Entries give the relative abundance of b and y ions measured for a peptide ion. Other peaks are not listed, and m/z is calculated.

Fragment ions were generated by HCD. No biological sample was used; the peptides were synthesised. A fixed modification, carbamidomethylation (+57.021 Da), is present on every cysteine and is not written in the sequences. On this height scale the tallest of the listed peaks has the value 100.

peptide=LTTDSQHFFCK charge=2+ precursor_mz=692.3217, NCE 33
147.113, 75 y1
215.139, 46 b2
307.143, 90 y2
431.214, 7 b4
454.212, 56 y3
477.219, 28 y7 2+
534.732, 19 y8 2+
585.256, 45 y9 2+
601.280, 66 y4
635.780, 69 y10 2+
738.339, 82 y5
783.363, 16 b7
866.398, 7 y6
930.432, 23 b8
953.430, 69 y7
1068.457, 66 y8
1169.504, 100 y9
1237.531, 6 b10
1270.552, 32 y10

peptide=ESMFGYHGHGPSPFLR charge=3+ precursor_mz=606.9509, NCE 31
175.119, 100 y1
217.082, 15 b2
266.666, 5 y4 2+
288.203, 11 y2
358.708, 3 y6 2+
387.219, 1 y7 2+
455.748, 3 y8 2+
484.259, 18 y9 2+
495.191, 3 b4
532.324, 14 y4
552.789, 22 y10 2+
619.356, 4 y5
634.320, 15 y11 2+
644.264, 2 b12 2+
662.831, 59 y12 2+
692.791, 3 b13 2+
715.276, 2 b6
716.409, 26 y6
736.365, 34 y13 2+
801.885, 36 y14 2+
845.401, 14 y15 2+
910.489, 9 y8
967.511, 22 y9
1046.415, 1 b9
1104.570, 3 y10
1324.655, 2 y12

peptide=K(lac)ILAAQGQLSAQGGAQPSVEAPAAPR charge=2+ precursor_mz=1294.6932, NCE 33
175.119, 17 y1
272.172, 24 y2
314.207, 33 b2
343.209, 11 y3
427.292, 40 b3
498.329, 13 b4
511.299, 63 y5
569.366, 24 b5
582.336, 49 y6
711.378, 33 y7
994.532, 100 y10
1122.590, 23 y11
1123.592, 12 b23 2+
1193.627, 13 y12
1250.649, 20 y13
1307.670, 60 y14
1435.729, 12 y15
1506.766, 19 y16
1593.798, 26 y17
1706.882, 21 y18
1891.962, 21 y20

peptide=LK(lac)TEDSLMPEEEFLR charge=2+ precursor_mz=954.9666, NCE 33
175.119, 11 y1
288.203, 3 y2
314.207, 31 b2
415.255, 11 b3
435.271, 7 y3
544.298, 1 b4
564.314, 9 y4
659.325, 2 b5
693.357, 10 y5
746.357, 3 b6
822.399, 2 y6
859.441, 1 b7
919.452, 100 y7
1050.492, 45 y8
1163.577, 16 y9
1250.609, 33 y10
1365.635, 20 y11
1494.678, 20 y12
1595.726, 53 y13

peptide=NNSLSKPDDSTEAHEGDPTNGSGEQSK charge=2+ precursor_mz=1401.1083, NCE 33
229.093, 24 b2
316.125, 29 b3
516.241, 13 b5
548.267, 18 y5
635.299, 12 y6
692.321, 10 y7
806.364, 10 y8
856.416, 6 b8
971.443, 8 b9
1004.464, 100 y10
1176.513, 12 y12
1305.555, 12 y13
1513.651, 8 y15
1625.704, 7 b15
1797.752, 15 b17

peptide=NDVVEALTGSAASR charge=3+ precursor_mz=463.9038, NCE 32
175.119, 100 y1
202.616, 1 y4 2+
230.077, 41 b2
262.151, 15 y2
325.167, 23 y7 2+
329.146, 46 b3
333.188, 72 y3
404.225, 17 y4
491.257, 48 y5
548.279, 93 y6
557.257, 22 b5
628.294, 16 b6
649.326, 83 y7
741.378, 3 b7
762.410, 3 y8
962.490, 1 y10
986.479, 5 b10

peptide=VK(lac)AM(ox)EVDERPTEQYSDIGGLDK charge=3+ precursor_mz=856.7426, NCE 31
147.113, 20 y1
262.140, 22 y2
300.192, 100 b2
371.229, 29 b3
375.224, 6 y3
432.245, 7 y4
484.240, 1 y9 2+
489.267, 21 y5
518.264, 7 b4
548.269, 1 y10 2+
573.777, 1 b9 2+
602.351, 25 y6
647.307, 4 b5
663.315, 2 y12 2+
711.841, 4 y13 2+
717.378, 5 y7
746.375, 3 b6
789.892, 11 y14 2+
801.377, 1 b13 2+
804.410, 13 y8
854.413, 44 y15 2+
882.909, 1 b14 2+
911.926, 19 y16 2+
926.425, 1 b15 2+
961.461, 17 y17 2+
967.473, 3 y9
983.939, 1 b16 2+
1025.982, 21 y18 2+
1040.481, 1 b17 2+
1068.991, 4 b18 2+
1095.532, 3 y10
1097.502, 1 b19 2+
1099.500, 27 y19 2+
1135.018, 69 y20 2+
1146.546, 3 b9
1154.044, 1 b20 2+
1224.574, 2 y11
1235.076, 6 y21 2+
1325.622, 1 y12
1422.675, 2 y13
1707.818, 1 y15

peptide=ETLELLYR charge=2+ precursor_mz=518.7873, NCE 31
175.119, 100 y1
231.098, 14 b2
338.182, 16 y2
344.182, 5 b3
451.266, 27 y3
454.266, 4 y7 2+
473.224, 4 b4
564.350, 35 y4
693.393, 33 y5
699.392, 2 b6
806.477, 16 y6
907.525, 2 y7

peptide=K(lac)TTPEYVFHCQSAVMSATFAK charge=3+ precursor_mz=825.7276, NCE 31
147.113, 29 y1
183.113, 1 y3 2+
218.150, 9 y2
302.171, 100 b2
365.218, 10 y3
378.191, 2 y7 2+
403.219, 39 b3
446.227, 1 b7 2+
466.266, 6 y4
500.271, 2 b4
537.303, 5 y5
588.290, 5 b9 2+
624.335, 13 y6
719.334, 1 y13 2+
755.376, 21 y7
792.869, 2 y14 2+
860.904, 4 b14 2+
891.446, 1 b7
925.481, 3 y9
926.424, 2 b15 2+
1012.513, 7 y10
1038.514, 1 b8
1140.572, 2 y11
1300.602, 1 y12
1720.800, 1 b14

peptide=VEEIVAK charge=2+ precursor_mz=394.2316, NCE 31
147.113, 26 y1
218.150, 48 y2
229.118, 77 b2
280.176, 1 y5 2+
317.218, 25 y3
358.161, 9 b3
430.302, 19 y4
471.245, 11 b4
559.345, 90 y5
570.313, 2 b5
641.350, 1 b6
688.388, 100 y6

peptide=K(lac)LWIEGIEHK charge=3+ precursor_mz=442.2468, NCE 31
142.589, 2 y2 2+
147.113, 24 y1
207.111, 11 y3 2+
250.647, 4 b3 2+
263.653, 7 y4 2+
284.172, 35 y2
292.164, 11 y5 2+
307.189, 1 b4 2+
314.207, 61 b2
356.685, 1 y6 2+
371.710, 2 b5 2+
413.214, 31 y3
500.287, 100 b3
506.267, 7 y8 2+
526.298, 12 y4
562.809, 4 y9 2+
583.320, 96 y5
613.371, 28 b4
712.362, 37 y6
742.413, 1 b5
799.435, 6 b6
825.446, 15 y7